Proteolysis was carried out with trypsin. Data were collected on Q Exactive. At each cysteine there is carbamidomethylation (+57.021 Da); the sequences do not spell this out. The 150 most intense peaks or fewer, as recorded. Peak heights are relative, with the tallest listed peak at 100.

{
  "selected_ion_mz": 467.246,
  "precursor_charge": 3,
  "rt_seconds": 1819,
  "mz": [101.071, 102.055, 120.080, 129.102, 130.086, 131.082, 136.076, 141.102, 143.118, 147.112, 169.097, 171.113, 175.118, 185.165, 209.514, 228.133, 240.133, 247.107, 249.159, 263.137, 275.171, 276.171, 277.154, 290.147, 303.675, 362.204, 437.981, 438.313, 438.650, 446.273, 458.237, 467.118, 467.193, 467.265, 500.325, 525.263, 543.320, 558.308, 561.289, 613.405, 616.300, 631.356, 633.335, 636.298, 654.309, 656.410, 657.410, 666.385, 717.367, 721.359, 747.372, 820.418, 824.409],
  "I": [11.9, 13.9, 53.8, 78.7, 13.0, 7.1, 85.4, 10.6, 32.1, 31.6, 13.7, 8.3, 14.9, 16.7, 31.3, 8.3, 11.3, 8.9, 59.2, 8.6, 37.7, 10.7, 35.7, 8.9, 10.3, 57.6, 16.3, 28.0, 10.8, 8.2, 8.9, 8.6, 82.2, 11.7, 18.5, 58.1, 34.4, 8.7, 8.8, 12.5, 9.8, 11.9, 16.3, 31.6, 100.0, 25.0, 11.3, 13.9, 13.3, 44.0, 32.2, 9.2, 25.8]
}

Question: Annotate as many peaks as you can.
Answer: 101.07 (Imm-Q), 102.06 (Imm-E), 120.08 (Imm-F), 129.10 (y1-H2O), 130.09 (y1-NH3), 136.08 (Imm-Y), 143.12 (internal GL-CO), 147.11 (y1), 171.11 (internal GL), 263.14 (y5^2+), 275.17 (y3), 276.17 (b2), 362.20 (y4), 525.26 (y5), 558.31 (b5-H2O), 633.34 (b6), 636.30 (y6-H2O), 654.31 (y6), 824.41 (y8)

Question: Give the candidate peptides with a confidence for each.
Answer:
1) FKATQGLEYSGAK (99%)